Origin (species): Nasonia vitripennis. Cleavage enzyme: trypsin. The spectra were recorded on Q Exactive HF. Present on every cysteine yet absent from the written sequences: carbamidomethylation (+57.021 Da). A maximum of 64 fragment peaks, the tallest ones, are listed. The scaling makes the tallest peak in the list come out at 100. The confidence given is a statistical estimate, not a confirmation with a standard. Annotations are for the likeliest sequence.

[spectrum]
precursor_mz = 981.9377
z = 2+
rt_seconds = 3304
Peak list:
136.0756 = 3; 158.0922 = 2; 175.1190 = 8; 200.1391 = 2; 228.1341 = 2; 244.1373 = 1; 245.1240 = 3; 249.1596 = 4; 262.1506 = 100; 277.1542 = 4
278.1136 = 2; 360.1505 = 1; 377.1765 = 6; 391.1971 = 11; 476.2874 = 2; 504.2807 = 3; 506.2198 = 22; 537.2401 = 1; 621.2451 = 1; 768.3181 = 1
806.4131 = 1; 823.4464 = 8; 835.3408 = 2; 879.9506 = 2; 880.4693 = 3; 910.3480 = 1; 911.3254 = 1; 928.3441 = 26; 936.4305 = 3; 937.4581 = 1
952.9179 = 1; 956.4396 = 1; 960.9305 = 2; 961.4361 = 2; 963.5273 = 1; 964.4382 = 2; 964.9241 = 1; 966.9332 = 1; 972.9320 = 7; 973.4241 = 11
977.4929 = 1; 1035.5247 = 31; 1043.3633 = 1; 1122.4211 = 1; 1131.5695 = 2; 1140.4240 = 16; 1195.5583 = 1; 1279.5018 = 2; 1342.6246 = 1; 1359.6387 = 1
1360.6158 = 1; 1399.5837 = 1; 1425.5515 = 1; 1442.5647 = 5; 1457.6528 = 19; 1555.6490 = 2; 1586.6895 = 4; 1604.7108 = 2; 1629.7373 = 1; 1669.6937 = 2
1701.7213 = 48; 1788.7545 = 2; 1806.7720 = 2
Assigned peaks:
| m/z | ion |
|---|---|
| 136.0756 | imm. Y |
| 158.0922 | y_1-NH3 |
| 175.1190 | y_1 |
| 200.1391 | int(NI-CO) |
| 228.1341 | int(NI) |
| 244.1373 | y_2-H2O |
| 245.1240 | y_2-NH3 |
| 249.1596 | a_2 |
| 262.1506 | y_2 |
| 277.1542 | b_2 |
| 278.1136 | int(YN) |
| 360.1505 | y_3-NH3 |
| 377.1765 | y_3 |
| 391.1971 | b_3 |
| 476.2874 | a_4 |
| 504.2807 | b_4 |
| 506.2198 | y_4 |
| 621.2451 | y_5 |
| 768.3181 | y_6 |
| 806.4131 | b_6-NH3 |
| 823.4464 | b_6 |
| 835.3408 | y_13-NH3²⁺ |
| 911.3254 | y_7-NH3 |
| 928.3441 | y_7 |
| 972.9320 | prec-H2O²⁺ |
| 973.4241 | prec-NH3²⁺ |
| 1035.5247 | b_8 |
| 1043.3633 | y_8 |
| 1122.4211 | y_9-H2O |
| 1140.4240 | y_9 |
| 1195.5583 | b_9 |
| 1279.5018 | y_10-NH3 |
| 1342.6246 | b_10 |
| 1442.5647 | y_11-NH3 |
| 1457.6528 | b_11 |
| 1555.6490 | y_12-NH3 |
| 1586.6895 | b_12 |
| 1669.6937 | y_13-NH3 |
| 1701.7213 | b_13 |
| 1788.7545 | b_14 |
Likeliest peptide: IYNIYRPDCFDEDSR (99%)
Mods: only the fixed ones | Chemical formula: C85H123N23O29S | Share of listed intensity explained: 91%